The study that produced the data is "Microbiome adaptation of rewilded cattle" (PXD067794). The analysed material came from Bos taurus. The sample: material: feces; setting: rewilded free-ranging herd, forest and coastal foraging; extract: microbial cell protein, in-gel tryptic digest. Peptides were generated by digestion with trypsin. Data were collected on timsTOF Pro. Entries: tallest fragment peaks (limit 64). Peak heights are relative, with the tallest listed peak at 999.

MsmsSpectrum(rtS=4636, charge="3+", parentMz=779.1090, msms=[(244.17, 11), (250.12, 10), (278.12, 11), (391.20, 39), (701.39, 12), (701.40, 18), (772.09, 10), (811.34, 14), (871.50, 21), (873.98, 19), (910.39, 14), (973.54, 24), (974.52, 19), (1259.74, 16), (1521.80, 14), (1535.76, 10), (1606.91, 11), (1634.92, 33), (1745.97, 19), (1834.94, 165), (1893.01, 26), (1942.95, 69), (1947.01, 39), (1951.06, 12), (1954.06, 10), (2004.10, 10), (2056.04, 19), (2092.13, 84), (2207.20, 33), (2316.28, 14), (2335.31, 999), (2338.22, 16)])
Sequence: KLSLFGDSIDIFKGIPFAAAPK (confidence 90%)
Mods: none
Chemical formula: C112H175N25O29
Monoisotopic mass: 2334.2988 Da
Measured neutral mass: 2334.305 Da
Residues whose order the peaks leave open: L2-F5, G6-D10, I11-K13, P16-A20, P21-K22
Peak labels:
* 244.17 = y2
* 701.39 = y7
* 871.50 = y9
* 1259.74 = y12
* 873.98 = y17++
* 2207.20 = y21
* 1521.80 = b14
* 1634.92 = b15
* 2092.13 = b20
* 2004.10 = b19-NH3
* 1606.91 = a15
* 2335.31 = precursor